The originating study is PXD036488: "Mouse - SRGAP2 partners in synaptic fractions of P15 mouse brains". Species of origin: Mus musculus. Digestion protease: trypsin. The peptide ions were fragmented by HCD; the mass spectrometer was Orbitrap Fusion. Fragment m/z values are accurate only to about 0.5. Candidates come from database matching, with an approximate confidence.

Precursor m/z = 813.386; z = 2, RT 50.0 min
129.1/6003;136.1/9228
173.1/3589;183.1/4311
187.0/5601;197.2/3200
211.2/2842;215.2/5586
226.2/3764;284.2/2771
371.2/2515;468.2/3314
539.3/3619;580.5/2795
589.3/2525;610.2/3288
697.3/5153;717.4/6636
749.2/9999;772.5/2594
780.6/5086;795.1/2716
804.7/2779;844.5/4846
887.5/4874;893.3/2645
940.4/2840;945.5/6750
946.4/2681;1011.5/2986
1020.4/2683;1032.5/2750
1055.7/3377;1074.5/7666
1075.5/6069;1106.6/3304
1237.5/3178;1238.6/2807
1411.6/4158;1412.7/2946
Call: LTSSYETFSAASFSK (confidence 0.99)
Modified residues: none
Molecular formula: C73H108N16O26
Intensity explained: 57%
From protein: Protocadherin 7 (Pcdh7, A0A0A6YY83)
Protein positions: 1209-1223
Organism: Mus musculus
Precursor neutral mass: 1624.757 Da
Order not fixed by the main ion series: L1-T2, S12-K15
Assigned peaks: y(1)-H2O at 129.1, immonium Y at 136.1, a(2) at 187.0, b(2)-H2O at 197.2, b(2) at 215.2, b(3)-H2O at 284.2, b(4)-H2O at 371.2, y(4) at 468.2, y(5) at 539.3, y(6) at 610.2, y(7) at 697.3, precursor-H2O++ at 804.7, y(8) at 844.5, y(9) at 945.5, y(9) isotope at 946.4, y(10) at 1074.5, y(10) isotope at 1075.5, y(11) at 1237.5, y(11) isotope at 1238.6, y(13) at 1411.6, y(13) isotope at 1412.7